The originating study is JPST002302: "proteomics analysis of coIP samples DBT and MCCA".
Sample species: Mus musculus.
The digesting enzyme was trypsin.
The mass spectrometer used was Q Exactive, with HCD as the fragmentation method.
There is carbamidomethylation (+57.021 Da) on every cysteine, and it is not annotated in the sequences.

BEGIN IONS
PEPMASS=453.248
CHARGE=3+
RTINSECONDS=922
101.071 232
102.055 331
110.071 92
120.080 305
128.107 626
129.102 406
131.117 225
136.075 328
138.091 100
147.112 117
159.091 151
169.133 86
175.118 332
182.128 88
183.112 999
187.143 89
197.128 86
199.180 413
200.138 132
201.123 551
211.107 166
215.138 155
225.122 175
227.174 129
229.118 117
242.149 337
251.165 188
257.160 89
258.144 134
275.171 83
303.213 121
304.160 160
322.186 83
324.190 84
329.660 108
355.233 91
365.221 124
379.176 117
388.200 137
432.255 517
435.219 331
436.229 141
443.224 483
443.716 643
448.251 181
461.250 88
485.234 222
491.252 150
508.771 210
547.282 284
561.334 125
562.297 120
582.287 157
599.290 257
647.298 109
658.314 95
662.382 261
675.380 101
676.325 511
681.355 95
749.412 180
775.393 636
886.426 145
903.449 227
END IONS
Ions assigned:
y1: 147.11
y2: 303.21
y3: 432.26
y4: 547.28
y5: 676.33
y6: 775.39
y6++: 388.20
y7: 903.45
y8++: 508.77
b2: 229.12
y1-H2O: 129.10
y5-H2O: 658.31
y5-H2O++: 329.66
y7-NH3: 886.43
y7-H2O++: 443.22
y7-NH3++: 443.72
b2-H2O: 211.11
b3-H2O: 324.19
a1: 102.06
a2: 201.12
internal-LLQ: 355.23
imm(Q): 101.07
First choice: EVLLQVEDERK
Conf.: very high
Mods: none
Chemical formula: C58H100N16O21
Calculated monoisotopic mass: 1356.7249 Da
Explained intensity: 43%
Cleavages seen: 9 of 10
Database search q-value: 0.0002
Source protein: Myosin-11 (Myh11, O08638)
Protein's organism: Mus musculus
Order not fixed by the main ion series: E1-V2